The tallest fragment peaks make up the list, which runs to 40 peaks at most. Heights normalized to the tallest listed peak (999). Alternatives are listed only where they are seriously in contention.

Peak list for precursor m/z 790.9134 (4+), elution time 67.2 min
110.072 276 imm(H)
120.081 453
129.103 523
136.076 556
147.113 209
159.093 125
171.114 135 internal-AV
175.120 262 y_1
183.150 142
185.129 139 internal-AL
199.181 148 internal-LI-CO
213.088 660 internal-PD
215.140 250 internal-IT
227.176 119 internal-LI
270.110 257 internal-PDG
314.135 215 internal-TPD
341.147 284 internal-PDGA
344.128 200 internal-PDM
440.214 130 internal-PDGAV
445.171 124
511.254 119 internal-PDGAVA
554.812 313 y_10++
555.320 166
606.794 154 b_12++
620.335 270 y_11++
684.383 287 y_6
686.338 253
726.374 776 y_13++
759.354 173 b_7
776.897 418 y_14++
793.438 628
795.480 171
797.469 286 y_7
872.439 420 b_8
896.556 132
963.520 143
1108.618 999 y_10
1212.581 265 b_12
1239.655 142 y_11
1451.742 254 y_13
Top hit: SVKGEEEIPDGAVALITPDMPDVLSHVSVR - 0.90
Modifications: none; Error: +3.9 ppm; Explained intensity: 69%; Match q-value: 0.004; Residues whose order the peaks leave open: S1-E7, P9-A12, V13-I16, P18-D19, P21-V23, S25-V29

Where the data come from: The sample was digested using trypsin. Ions fragmented via HCD.